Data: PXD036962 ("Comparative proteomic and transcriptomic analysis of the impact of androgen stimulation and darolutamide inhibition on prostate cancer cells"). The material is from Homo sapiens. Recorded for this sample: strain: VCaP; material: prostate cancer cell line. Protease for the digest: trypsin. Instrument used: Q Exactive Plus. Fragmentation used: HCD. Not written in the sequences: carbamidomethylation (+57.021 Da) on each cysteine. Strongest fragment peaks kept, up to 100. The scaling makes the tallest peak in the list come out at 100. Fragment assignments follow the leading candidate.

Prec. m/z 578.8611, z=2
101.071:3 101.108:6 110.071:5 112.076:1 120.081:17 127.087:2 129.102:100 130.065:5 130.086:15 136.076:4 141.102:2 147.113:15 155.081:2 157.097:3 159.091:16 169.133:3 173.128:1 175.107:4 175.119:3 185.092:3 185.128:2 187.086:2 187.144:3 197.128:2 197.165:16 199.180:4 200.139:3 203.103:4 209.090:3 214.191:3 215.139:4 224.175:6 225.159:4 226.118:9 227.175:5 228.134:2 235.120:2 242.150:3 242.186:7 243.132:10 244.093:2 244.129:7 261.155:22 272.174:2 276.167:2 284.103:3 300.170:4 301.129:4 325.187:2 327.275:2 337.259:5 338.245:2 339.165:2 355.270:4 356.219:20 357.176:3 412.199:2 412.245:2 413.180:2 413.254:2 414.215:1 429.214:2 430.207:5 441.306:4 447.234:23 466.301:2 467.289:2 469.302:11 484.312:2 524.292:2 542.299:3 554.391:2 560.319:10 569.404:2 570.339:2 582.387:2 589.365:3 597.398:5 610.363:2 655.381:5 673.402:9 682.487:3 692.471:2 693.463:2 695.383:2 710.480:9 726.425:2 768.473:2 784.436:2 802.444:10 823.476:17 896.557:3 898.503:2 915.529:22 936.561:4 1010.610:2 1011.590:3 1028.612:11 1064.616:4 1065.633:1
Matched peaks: {"129.10": "y1-H2O", "447.23": "y3", "915.53": "y7", "261.16": "y2", "356.22": "int LLE", "159.09": "imm. W", "130.09": "y1-NH3", "147.11": "y1", "469.30": "int LLEL", "1028.61": "y8", "560.32": "y4", "243.13": "int LE", "802.44": "y6", "673.40": "y5", "710.48": "b6", "244.13": "y2-NH3", "242.19": "b2", "101.11": "a1", "224.18": "b2-H2O", "430.21": "y3-NH3", "597.40": "b5", "227.18": "int LL", "337.26": "b3-H2O", "225.16": "b2-NH3", "300.17": "int LW", "199.18": "int LL-CO", "355.27": "b3", "301.13": "int WN", "215.14": "int LE-CO", "542.30": "int ELLW", "896.56": "b7", "214.19": "a2", "682.49": "a6", "1011.59": "y8-NH3", "569.40": "a5", "784.44": "y6-H2O", "484.31": "b4", "327.28": "a3", "466.30": "b4-H2O", "570.34": "prec-NH3++", "272.17": "int LW-CO", "467.29": "b4-NH3", "898.50": "y7-NH3", "338.25": "b3-NH3", "692.47": "b6-H2O", "413.25": "int LLW", "1010.61": "b8", "414.22": "int LWN"}
Top candidate: KLLELLWNK, 99%
Elemental formula: C56H93N13O13 | Monoisotopic mass: 1155.7016 Da | Share of listed intensity explained: 70% | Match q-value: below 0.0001 | Protein match: COP9 signalosome complex subunit 5 (COPS5, Q92905) | Species: Homo sapiens | Residues whose order the peaks leave open: none